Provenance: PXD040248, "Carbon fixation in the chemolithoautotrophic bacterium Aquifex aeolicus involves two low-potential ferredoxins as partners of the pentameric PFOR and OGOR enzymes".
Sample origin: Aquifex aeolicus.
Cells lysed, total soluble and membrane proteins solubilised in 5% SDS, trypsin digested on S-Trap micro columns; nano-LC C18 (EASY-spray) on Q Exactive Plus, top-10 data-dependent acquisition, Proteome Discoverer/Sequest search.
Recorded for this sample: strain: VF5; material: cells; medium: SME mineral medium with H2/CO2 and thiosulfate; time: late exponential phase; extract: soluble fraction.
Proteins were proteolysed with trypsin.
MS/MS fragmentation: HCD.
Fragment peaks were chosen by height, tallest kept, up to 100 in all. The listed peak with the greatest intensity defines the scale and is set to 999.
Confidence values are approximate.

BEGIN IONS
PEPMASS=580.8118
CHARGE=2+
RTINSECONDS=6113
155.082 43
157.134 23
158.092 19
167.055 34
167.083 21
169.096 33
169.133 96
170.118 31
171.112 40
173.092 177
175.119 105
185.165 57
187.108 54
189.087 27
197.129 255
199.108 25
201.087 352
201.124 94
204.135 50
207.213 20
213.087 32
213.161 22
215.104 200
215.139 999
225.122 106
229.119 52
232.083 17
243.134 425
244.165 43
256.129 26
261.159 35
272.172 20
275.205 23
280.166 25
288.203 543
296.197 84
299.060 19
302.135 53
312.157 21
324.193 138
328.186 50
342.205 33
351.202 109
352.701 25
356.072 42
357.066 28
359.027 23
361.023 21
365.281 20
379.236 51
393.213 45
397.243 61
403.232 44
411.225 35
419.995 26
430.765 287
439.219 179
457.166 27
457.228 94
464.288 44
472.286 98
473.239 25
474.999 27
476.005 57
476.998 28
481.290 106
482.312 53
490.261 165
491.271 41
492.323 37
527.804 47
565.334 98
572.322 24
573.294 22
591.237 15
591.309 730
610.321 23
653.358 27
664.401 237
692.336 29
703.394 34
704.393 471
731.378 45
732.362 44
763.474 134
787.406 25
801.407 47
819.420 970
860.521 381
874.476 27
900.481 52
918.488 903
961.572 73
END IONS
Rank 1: EIVDITSDLR - 0.99
Molecular formula: C49H85N13O19 | Share of listed intensity explained: 62% | Bonds covered: 8 of 9 | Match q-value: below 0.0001 | Observed mass: 1159.609 Da | Residues whose order the peaks leave open: E1-I2
Ion assignments:
175.119 y1
288.203 y2
403.232 y3
490.261 y4
591.309 y5
704.393 y6
352.701 y6^2
819.420 y7
918.488 y8
243.134 b2
342.205 b3
457.228 b4
158.092 y1-NH3
473.239 y4-NH3
573.294 y5-H2O
801.407 y7-H2O
900.481 y8-H2O
225.122 b2-H2O
324.193 b3-H2O
439.219 b4-H2O
215.139 a2
185.165 int. IV-CO
187.108 int. VD-CO
189.087 int. TS
201.124 int. DI-CO
213.161 int. IV
215.104 int. VD
229.119 int. DI
328.186 int. IVD
Probably mixed in: AETPVVTIFGK (2+, m/z 581.33): b2 201.087, y2 204.135, b3 302.135, y3 351.202, y4 464.288, y5 565.334, y6 664.401, y7 763.474, y8 860.521, y9 961.572